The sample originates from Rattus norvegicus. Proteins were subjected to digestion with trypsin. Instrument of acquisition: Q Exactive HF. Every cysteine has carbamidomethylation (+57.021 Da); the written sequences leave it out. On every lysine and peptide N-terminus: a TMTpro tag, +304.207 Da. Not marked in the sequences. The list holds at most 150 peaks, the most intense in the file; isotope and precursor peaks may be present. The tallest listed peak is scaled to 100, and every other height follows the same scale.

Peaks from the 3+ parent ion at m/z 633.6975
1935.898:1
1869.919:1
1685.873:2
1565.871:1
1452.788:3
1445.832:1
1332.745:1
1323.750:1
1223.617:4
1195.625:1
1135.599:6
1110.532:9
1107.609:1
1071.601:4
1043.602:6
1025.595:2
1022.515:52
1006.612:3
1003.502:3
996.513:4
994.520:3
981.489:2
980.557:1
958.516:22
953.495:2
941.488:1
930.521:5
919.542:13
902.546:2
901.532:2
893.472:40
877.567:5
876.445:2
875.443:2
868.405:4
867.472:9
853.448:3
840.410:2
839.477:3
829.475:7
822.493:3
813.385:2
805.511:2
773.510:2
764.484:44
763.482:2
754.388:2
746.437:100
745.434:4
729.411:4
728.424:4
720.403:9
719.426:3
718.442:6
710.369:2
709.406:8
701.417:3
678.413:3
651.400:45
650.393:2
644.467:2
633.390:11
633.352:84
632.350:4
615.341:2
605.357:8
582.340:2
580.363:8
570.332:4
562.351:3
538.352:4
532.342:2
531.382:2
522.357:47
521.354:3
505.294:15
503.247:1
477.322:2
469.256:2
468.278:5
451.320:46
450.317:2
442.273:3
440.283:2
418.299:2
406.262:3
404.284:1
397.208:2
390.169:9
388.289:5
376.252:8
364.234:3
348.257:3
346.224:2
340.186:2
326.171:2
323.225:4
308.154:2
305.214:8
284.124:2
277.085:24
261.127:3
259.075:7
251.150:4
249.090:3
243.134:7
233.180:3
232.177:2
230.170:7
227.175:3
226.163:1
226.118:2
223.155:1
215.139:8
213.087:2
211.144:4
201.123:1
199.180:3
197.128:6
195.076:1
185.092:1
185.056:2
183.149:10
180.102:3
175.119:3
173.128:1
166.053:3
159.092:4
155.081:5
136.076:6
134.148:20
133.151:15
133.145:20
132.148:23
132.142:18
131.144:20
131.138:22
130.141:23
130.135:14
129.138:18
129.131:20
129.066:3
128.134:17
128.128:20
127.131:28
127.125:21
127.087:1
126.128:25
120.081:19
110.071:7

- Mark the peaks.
  - 126.13: reporter
- 127.13: reporter
- 127.13: reporter
- 128.13: reporter
- 128.13: reporter
- 129.13: reporter
- 129.14: reporter
- 130.14: reporter
- 130.14: reporter
- 131.14: reporter
- 131.14: reporter
- 132.14: reporter
- 132.15: reporter
- 133.15: reporter
- 133.15: reporter
- 134.15: reporter
- 199.18: IL-CO internal
- 215.14: EI-CO internal
- 226.16: y_1++
- 227.18: IL internal
- 243.13: EI internal
- 249.09: M[+15.9949]E-CO internal
- 259.08: M[+15.9949]E-H2O internal
- 261.13: LM[+15.9949] internal
- 277.09: M[+15.9949]E internal
- 305.21: intact tag
- 348.26: a_1+
- 376.25: b_1+
- 390.17: LM[+15.9949]E internal
- 451.32: y_1+
- 505.29: b_2+
- 522.36: y_2+
- 605.36: a_3+
- 615.34: b_3-H2O+
- 633.39: y_3-H2O+
- 651.40: y_3+
- 718.44: a_4+
- 728.42: b_4-H2O+
- 729.41: b_4-NH3+
- 746.44: b_4+
- 764.48: y_4+
- 829.48: b_5-CH4SO+
- 877.57: y_5+
- 893.47: b_5+
- 958.52: b_6-CH4SO+
- 994.52: a_6+
- 1006.61: y_6+
- 1022.52: b_6+
- 1071.60: b_7-CH4SO+
- 1107.61: a_7+
- 1135.60: b_7+

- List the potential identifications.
  1. AEQLM[+15.9949]EILEAK	99%

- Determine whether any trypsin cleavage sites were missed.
  No missed sites.

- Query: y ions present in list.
  y1, y2, y3, y4, y5 and y6.